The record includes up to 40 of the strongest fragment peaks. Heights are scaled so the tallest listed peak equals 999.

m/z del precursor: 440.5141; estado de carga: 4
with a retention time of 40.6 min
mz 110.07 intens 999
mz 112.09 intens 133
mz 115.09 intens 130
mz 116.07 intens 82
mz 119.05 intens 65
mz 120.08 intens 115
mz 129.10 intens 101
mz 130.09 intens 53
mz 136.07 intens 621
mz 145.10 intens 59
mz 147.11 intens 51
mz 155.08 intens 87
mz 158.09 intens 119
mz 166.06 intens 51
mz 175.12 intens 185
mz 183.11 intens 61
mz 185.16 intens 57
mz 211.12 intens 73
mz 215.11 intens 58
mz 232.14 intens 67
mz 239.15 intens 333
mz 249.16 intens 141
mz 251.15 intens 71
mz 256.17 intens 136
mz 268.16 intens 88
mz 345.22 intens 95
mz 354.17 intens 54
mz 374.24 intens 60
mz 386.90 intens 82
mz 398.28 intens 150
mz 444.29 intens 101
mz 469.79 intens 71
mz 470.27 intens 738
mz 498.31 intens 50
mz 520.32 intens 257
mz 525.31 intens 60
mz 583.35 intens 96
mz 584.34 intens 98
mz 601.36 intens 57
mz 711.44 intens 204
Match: VRVDIHTARPGIVIGR
Match confidence: 0.99
Next best: none close
PTMs: none; Monoisotopic mass: 1758.0377 Da; Precursor error: -5.9 ppm; Explained intensity: 65%; Cleavages seen: 10 of 15; Protein: Small ribosomal subunit protein uS3 (rpsC, Q9L0D4); Organism: Streptomyces coelicolor; Precursor neutral mass: 1758.027 Da
Peak identities:
110.07  H immonium
112.09  R-NH3 immonium
120.08  b2-NH3 2+
155.08  PG internal
158.09  y1-NH3
175.12  y1
215.11  y2-NH3
232.14  y2
239.15  b2-NH3
251.15  IH internal
256.17  b2
268.16  PGI internal
345.22  y3
444.29  y4
469.79  y9 2+
470.27  b4
520.32  y10 2+
583.35  b5
711.44  y7

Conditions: The sample was prepared from Streptomyces coelicolor A3(2). Recorded for this sample: strain: A3(2); material: 70S ribosome fraction; genotype: wblC deletion mutant; treatment: tetracycline; dose: 0.25 µg/ml; time: 2 h. Protein digestion was performed with trypsin. The spectra come from Q Exactive, and fragmentation was by HCD.